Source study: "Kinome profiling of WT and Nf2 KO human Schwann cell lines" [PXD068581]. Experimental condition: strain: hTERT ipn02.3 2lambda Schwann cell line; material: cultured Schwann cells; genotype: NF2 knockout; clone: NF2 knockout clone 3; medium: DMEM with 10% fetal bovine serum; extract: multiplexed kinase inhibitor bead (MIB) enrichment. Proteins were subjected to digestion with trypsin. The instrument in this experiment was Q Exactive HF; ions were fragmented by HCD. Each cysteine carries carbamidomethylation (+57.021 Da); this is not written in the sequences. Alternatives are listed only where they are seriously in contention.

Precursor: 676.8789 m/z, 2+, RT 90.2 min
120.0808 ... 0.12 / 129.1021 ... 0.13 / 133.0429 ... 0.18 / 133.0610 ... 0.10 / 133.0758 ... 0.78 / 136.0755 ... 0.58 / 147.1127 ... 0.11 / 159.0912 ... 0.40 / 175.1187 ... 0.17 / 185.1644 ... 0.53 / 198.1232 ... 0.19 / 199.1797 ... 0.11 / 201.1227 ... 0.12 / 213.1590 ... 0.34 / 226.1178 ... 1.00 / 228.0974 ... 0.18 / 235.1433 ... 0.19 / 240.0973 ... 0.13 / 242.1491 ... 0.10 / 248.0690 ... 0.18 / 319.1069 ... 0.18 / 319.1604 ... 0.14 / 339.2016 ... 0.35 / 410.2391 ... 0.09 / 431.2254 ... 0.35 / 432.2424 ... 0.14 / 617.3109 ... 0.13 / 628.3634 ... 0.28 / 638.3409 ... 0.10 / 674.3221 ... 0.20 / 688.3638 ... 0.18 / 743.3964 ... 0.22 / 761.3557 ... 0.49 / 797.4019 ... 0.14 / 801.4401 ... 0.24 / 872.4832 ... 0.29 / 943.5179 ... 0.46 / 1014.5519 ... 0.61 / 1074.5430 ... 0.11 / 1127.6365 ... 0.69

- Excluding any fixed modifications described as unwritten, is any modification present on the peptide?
  No.

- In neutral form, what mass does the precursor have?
  Mass (neutral) 1351.743 Da, computed as (m/z − 1.00728) × 2.

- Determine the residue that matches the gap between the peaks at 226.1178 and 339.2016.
  Peak-to-peak difference 113.0838; matches leucine or isoleucine (L/I), residue mass 113.0841.

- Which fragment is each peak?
  - y1, 175.1187
- y6, 688.3638
- y7, 801.4401
- y8, 872.4832
- y9, 943.5179
- y10, 1014.5519
- y11, 1127.6365
- b2, 226.1178
- b3, 339.2016
- b4, 410.2391
- a2, 198.1232
- internal-QL, 242.1491

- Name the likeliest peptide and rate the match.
  - PQLAAALAEEALR (0.99)

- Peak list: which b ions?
  b2, b3 and b4.

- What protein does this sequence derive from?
  tRNA (guanosine(18)-2'-O)-methyltransferase TARBP1 (TARBP1, Q13395), residues 114 to 126.

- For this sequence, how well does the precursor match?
  The expected m/z is 676.8803, making the error -2.0 ppm.